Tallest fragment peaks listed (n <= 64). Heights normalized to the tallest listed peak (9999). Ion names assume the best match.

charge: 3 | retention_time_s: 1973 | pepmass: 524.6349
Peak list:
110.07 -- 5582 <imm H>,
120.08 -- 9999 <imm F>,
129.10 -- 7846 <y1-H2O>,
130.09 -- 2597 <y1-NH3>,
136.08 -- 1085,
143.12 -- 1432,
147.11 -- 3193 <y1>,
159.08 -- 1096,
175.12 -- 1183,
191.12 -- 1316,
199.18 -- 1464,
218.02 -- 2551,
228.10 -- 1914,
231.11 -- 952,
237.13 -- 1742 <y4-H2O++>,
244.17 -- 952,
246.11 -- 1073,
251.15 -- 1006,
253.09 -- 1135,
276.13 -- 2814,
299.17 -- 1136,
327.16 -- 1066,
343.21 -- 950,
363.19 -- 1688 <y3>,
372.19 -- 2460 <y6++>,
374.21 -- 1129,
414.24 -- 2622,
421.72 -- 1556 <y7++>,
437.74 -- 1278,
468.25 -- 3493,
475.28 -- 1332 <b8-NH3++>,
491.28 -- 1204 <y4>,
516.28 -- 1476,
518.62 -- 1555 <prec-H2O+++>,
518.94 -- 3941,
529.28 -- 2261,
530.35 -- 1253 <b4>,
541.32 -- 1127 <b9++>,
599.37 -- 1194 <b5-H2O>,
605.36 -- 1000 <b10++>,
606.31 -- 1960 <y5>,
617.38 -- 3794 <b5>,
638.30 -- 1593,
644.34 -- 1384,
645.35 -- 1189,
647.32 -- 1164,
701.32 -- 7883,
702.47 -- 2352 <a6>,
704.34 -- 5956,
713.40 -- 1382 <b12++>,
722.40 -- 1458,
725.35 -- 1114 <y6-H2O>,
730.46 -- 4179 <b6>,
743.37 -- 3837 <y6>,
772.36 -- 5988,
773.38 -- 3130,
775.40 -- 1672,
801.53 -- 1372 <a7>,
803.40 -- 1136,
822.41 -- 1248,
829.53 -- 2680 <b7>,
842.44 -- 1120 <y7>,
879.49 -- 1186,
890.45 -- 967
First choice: RILFSIVHDKSEK - 99%
Calculated monoisotopic mass: 1570.8831 Da
Explained intensity: 48%
Backbone bonds with an ion: 8 of 12
Precursor neutral mass: 1570.883 Da
Order taken from the database: R1-F4, S11-E12
Probable co-eluting peptide: TGSVGSWGAAR (2+, m/z 524.76): b2 159.08, y1 175.12, b3 246.11, y4 374.21, y6 647.32, y7 704.34, y9 890.45

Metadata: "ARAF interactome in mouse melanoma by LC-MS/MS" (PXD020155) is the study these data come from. The sample was sourced from Mus musculus. Conditions of this sample: strain: NRAS-mutated mouse melanoma cells; material: cultured melanoma cells; medium: HAM F-12 with 10% fetal bovine serum; extract: anti-ARAF immunoprecipitation, on-bead tryptic digest. Proteins were proteolysed with trypsin. Fragment spectra were generated by HCD and measured on Q Exactive HF-X.